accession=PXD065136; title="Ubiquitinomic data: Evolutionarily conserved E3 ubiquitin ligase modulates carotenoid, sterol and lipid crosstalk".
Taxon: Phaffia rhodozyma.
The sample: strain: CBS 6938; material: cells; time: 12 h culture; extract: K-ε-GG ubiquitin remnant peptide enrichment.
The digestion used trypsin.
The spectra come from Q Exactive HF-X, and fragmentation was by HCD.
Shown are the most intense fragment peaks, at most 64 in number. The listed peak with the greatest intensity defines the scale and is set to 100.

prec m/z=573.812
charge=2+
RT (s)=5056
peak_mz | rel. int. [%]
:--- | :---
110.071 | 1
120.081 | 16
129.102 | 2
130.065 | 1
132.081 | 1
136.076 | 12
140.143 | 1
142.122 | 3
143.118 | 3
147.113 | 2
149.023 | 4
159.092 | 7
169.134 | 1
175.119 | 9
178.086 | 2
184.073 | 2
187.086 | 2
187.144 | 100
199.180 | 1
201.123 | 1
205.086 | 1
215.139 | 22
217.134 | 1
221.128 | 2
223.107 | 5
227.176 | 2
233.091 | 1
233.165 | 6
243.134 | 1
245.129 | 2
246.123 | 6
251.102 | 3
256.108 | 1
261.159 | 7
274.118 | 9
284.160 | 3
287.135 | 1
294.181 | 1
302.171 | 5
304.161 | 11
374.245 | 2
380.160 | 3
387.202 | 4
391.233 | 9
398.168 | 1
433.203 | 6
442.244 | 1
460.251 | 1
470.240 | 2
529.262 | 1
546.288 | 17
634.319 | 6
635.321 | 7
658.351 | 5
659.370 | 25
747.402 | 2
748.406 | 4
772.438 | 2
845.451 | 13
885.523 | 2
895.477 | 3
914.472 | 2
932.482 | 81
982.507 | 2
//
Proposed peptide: TISWLLEER (confidence 99%)
Mods: none | Chemical formula: C52H83N13O16 | Theoretical neutral mass: 1145.6081 Da | Matched intensity: 71% | Bond coverage: 7 of 8 | Protein match: Ef tu gtp-binding domain protein (A0A0F7SHU9) | Measured neutral mass: 1145.609 Da | Order not shown by the fragments: T1-I2
Peak annotations: a2 at 187.144; y7 at 932.482; y5 at 659.370; b2 at 215.139; y4 at 546.288; y6 at 845.451; y2 at 304.161; SW internal at 274.118; y1 at 175.119; imm W at 159.092; y3 at 433.203; SW-CO internal at 246.123; b3 at 302.171; ISW internal at 387.202; b3-H2O at 284.160; y7-H2O at 914.472; b4-H2O at 470.240; LL internal at 227.176; LE internal at 243.134; IS internal at 201.123; y2-NH3 at 287.135; LL-CO internal at 199.180; y4-NH3 at 529.262; SW-H2O internal at 256.108
Likely co-fragmented peptide: YSFIGADPFK, 2+, precursor 572.79. Ions: y1 at 147.113; b2 at 251.102; y2 at 294.181; y3 at 391.233; b3 at 398.168; y6 at 634.319; y7 at 747.402